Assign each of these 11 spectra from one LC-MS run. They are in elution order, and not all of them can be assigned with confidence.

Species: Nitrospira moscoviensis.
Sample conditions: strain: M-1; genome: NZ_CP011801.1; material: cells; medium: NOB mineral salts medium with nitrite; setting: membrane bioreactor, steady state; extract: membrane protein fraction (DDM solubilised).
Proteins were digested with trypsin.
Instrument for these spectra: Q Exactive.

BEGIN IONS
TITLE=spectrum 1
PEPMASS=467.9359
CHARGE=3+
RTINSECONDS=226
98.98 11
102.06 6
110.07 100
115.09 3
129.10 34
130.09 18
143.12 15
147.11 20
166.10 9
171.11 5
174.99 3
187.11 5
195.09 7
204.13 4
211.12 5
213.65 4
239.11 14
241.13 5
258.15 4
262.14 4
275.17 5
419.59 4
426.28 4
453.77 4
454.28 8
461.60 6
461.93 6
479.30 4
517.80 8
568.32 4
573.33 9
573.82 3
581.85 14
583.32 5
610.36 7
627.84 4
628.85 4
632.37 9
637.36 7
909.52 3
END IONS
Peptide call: HTPRHAARVVEK picked at isotope +1
Match confidence: 80%
Neutral mass: 1400.786 Da (M+1 peak)
What each peak is:
imm. E: 102.06
imm. H: 110.07
y1-H2O: 129.10
y1-NH3: 130.09
y1: 147.11
a2: 211.12
b2: 239.11
y2-H2O: 258.15
int ARVV: 426.28
precursor-H2O³⁺: 461.60
precursor-H2O³⁺+i: 461.93
y10-NH3²⁺: 573.33
y10²⁺: 581.85
b11²⁺: 627.84
y11²⁺: 632.37
y8: 909.52

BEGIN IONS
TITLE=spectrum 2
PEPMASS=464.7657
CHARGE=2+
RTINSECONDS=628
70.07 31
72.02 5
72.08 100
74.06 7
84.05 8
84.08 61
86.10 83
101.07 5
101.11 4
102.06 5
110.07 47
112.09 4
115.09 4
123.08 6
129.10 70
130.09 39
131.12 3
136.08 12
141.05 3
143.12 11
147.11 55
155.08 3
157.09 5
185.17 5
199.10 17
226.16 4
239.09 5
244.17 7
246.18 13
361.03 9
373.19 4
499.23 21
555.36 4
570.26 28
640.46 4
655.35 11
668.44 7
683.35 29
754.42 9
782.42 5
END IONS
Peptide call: (fo)-RQADALVK
Match confidence: 65%
Neutral mass: 927.517 Da
What each peak is:
imm. V: 72.08
imm. Q-NH3: 84.05
imm. K-NH3: 84.08
imm. L/I: 86.10
imm. Q: 101.07
imm. K: 101.11
imm. R-NH3: 112.09
y1-H2O: 129.10
y1-NH3: 130.09
y1: 147.11
y2: 246.18
b4: 499.23
b5: 570.26
a6: 655.35
b6: 683.35
a7: 754.42
b7: 782.42

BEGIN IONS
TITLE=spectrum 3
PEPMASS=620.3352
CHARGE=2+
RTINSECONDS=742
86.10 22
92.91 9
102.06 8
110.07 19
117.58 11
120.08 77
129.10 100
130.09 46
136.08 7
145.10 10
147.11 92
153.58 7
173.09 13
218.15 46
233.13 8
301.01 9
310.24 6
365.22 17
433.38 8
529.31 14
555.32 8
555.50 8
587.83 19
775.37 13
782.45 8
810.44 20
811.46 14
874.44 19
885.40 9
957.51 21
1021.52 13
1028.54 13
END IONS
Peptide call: TAERVM(ox)AVFAK picked at isotope +1
Match confidence: 99%
PTMs: oxidation on M6; Chemical formula: C54H91N15O16S; Calculated mass: 1237.6489 Da; Explained intensity: 71%; Neutral mass: 1238.656 Da (M+1 peak)
What each peak is:
imm. E: 102.06
imm. F: 120.08
y1-H2O: 129.10
y1-NH3: 130.09
a2: 145.10
y1: 147.11
b2: 173.09
y2: 218.15
y3: 365.22
precursor-CH4SO²⁺: 587.83
b7: 775.37
b8: 874.44
b9-CH4SO: 957.51
b9: 1021.52

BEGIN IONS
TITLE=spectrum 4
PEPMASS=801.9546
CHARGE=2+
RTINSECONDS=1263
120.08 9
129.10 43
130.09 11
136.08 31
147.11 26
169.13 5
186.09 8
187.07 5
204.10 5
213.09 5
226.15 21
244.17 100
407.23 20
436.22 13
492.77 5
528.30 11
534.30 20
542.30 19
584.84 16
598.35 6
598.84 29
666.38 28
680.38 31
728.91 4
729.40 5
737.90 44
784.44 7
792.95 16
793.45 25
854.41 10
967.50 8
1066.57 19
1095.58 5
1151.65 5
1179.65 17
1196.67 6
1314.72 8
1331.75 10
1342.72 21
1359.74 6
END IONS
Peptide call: (fo)-SSNRRIEIVLYPK
Match confidence: 20%
Runners-up: S(fo)SNRRIEIVLYPK (15%); SS(fo)NRRIEIVLYPK (15%)
Neutral mass: 1601.895 Da
What each peak is under the best match:
y1-H2O: 129.10
y1-NH3: 130.09
imm. Y: 136.08
y1: 147.11
y2-H2O: 226.15
y2: 244.17
y3: 407.23
b7²⁺: 436.22
b8²⁺: 492.77
b9²⁺: 542.30
b10²⁺: 598.84
b11²⁺: 680.38
b12²⁺: 728.91
b12²⁺+i: 729.40
precursor-H2O²⁺: 792.95
precursor-NH3²⁺: 793.45
b7-NH3: 854.41
b8-NH3: 967.50
b9-NH3: 1066.57
b10-NH3: 1179.65
b10: 1196.67
a11: 1331.75
b11-NH3: 1342.72
b11: 1359.74

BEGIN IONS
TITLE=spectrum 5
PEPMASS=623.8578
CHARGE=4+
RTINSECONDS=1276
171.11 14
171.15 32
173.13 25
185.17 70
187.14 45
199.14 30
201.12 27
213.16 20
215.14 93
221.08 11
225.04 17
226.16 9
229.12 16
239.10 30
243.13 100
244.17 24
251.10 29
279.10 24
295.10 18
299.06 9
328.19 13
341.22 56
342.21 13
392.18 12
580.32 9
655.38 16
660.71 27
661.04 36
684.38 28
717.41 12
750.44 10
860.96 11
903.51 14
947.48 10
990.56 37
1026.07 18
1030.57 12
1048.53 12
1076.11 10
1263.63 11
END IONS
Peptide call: IEVVAPGVNTRQSVREPLQTGIK picked at isotope +1
Match confidence: 60%
Neutral mass: 2491.402 Da (M+1 peak)
What each peak is:
y4-NH3²⁺: 201.12
a2: 215.14
b2: 243.13
int EVV: 328.19
b3: 342.21
y18³⁺: 660.71
y18³⁺+i: 661.04
y19³⁺: 684.38
y20³⁺: 717.41
y21³⁺: 750.44
y18²⁺: 990.56
y19²⁺: 1026.07

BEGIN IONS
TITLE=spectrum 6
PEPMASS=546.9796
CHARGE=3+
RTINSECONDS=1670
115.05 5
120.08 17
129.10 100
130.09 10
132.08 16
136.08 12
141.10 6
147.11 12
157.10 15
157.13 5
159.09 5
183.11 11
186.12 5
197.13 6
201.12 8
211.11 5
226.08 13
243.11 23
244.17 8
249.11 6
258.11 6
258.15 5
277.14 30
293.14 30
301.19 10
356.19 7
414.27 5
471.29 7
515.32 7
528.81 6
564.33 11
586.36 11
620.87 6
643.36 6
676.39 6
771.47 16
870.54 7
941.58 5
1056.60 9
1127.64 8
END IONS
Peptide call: GVNQLADAVK(cam)ATLGPK
Match confidence: 90%
PTMs: carbamidomethylation on K10; Chemical formula: C71H123N21O23; Calculated mass: 1637.9101 Da; Explained intensity: 61%; Neutral mass: 1637.917 Da
What each peak is:
a2: 129.10
y1-NH3: 130.09
y1: 147.11
b2: 157.10
int NQ: 243.11
y2: 244.17
int ADA: 258.11
y3: 301.19
int NQL: 356.19
y4: 414.27
y9²⁺: 471.29
y5: 515.32
y10²⁺: 528.81
y11²⁺: 564.33
y6: 586.36
y12²⁺: 620.87
y13-NH3²⁺: 676.39
y7: 771.47
y8: 870.54
y9: 941.58
y10: 1056.60
y11: 1127.64

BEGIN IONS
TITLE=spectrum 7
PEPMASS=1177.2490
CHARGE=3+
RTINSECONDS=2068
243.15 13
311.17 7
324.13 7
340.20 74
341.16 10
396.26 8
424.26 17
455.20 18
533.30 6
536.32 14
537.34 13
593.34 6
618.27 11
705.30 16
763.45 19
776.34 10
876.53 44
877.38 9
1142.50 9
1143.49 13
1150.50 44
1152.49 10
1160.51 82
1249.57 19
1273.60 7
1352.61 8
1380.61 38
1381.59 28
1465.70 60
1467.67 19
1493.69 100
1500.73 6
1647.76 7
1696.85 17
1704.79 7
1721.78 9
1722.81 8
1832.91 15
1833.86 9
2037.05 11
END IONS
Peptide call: GADNVRMQYDVMIPGGKPVGGLIPWTASYNQGH picked at isotope +1
Match confidence: 99%
PTMs: none; Chemical formula: C156H238N44O46S2; Calculated mass: 3527.7078 Da; Explained intensity: 77%; Neutral mass: 3528.725 Da (M+1 peak)
What each peak is:
int GGK: 243.15
int PVGG: 311.17
y3-NH3: 324.13
int PGGK: 340.20
y3: 341.16
int PVGGL: 424.26
y4: 455.20
int PGGKPV: 536.32
int PVGGLI: 537.34
y5: 618.27
y6: 705.30
y7: 776.34
y8: 877.38
y10-H2O: 1142.50
y10-NH3: 1143.49
b10: 1150.50
y10: 1160.51
b11: 1249.57
y11: 1273.60
a12: 1352.61
b12: 1380.61
a13: 1465.70
b13: 1493.69
y14: 1500.73
b15: 1647.76
y16: 1696.85
b16: 1704.79

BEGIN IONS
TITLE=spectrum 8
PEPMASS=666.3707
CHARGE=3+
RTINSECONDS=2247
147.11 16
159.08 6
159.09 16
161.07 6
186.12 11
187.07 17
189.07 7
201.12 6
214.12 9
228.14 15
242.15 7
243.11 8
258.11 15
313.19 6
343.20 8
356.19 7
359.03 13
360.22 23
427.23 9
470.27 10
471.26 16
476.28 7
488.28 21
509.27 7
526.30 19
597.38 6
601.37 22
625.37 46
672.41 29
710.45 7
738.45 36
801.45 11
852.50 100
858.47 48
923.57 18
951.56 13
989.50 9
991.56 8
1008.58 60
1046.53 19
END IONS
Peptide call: (fo)-LERVVLNVGMGEAIQNVK
Match confidence: 90%
PTMs: formylation on the N-terminus; Chemical formula: C86H149N25O27S; Calculated mass: 1996.0775 Da; Explained intensity: 93%; Neutral mass: 1996.090 Da
What each peak is:
y1: 147.11
int GE-CO: 159.08
int GM-CO: 161.07
int GE: 187.07
int GM: 189.07
b3²⁺: 214.12
int LN: 228.14
int IQ: 242.15
int QN: 243.11
int GEA: 258.11
b5²⁺: 313.19
y3-NH3: 343.20
int IQN: 356.19
y3: 360.22
b3: 427.23
y4-H2O: 470.27
y4-NH3: 471.26
b8²⁺: 476.28
y4: 488.28
b4-NH3: 509.27
b4: 526.30
y5: 601.37
b5: 625.37
y6: 672.41
a6: 710.45
b6: 738.45
y7: 801.45
b7: 852.50
y8: 858.47
a8: 923.57
b8: 951.56
y9: 989.50
b9-NH3: 991.56
b9: 1008.58
y10: 1046.53

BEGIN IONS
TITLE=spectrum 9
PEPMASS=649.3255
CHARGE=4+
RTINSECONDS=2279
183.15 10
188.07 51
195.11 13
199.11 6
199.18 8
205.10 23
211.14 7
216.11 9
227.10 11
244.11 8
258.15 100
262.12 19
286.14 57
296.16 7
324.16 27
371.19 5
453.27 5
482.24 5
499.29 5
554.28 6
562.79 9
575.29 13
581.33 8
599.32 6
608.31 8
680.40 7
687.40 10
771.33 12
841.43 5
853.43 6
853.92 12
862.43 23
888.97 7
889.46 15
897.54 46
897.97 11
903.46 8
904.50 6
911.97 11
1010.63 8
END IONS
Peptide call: RWREQRPDGWWLGVPPEWGW picked at isotope +1
Match confidence: 90%
PTMs: none; Chemical formula: C124H165N35O28; Calculated mass: 2592.2563 Da; Explained intensity: 29%; Neutral mass: 2593.273 Da (M+1 peak)
What each peak is:
y1: 205.10
y2-H2O: 244.11
y2: 262.12
int PPE: 324.16
b3: 499.29
b8-NH3²⁺: 554.28
b8²⁺: 562.79
b13³⁺: 575.29
b14³⁺: 608.31
b13-H2O²⁺: 853.43
b13-NH3²⁺: 853.92
b13²⁺: 862.43
b14-NH3²⁺: 903.46
b14²⁺: 911.97

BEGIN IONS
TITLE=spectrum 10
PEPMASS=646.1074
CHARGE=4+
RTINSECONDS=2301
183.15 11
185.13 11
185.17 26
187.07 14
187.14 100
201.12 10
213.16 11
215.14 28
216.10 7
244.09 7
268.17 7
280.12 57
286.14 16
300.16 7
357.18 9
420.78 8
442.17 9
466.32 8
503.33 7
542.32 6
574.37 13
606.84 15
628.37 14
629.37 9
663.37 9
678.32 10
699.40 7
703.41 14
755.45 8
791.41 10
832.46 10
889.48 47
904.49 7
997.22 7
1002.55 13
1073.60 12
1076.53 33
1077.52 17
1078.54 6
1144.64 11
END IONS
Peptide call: DLATLKQFYEGAVAALEARVSATR picked at isotope +1
Match confidence: 55%
Neutral mass: 2580.400 Da (M+1 peak)
What each peak is:
a2: 201.12
b3: 300.16
y16²⁺: 832.46
y8: 889.48
y9: 1002.55
y10: 1073.60
y11: 1144.64

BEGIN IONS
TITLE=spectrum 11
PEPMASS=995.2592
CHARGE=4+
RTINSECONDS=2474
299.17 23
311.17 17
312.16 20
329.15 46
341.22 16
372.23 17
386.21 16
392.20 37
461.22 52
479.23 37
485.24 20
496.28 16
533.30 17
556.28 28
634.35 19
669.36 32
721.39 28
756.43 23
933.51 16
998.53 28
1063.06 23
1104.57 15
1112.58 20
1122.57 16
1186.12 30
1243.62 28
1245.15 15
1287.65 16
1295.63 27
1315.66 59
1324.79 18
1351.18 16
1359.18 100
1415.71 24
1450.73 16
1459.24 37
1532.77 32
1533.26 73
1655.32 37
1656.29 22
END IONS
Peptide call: AIAGEAGVPFFSISGSDFVEMFVGVGASRVRDLFEQGK picked at isotope +1
Match confidence: 90%
PTMs: none; Chemical formula: C180H274N46O54S; Calculated mass: 3975.9829 Da; Explained intensity: 57%; Neutral mass: 3977.008 Da (M+1 peak)
What each peak is:
int AGEA: 329.15
int PFF: 392.20
int PFFS: 479.23
b8: 669.36
y6: 721.39
y18²⁺: 998.53
y19²⁺: 1063.06
y20²⁺: 1112.58
y21²⁺: 1186.12
y22²⁺: 1243.62
y24²⁺: 1315.66
y25²⁺: 1359.18
y26²⁺: 1415.71
y27-NH3²⁺: 1450.73
y27²⁺: 1459.24
y28²⁺: 1532.77
y28²⁺+i: 1533.26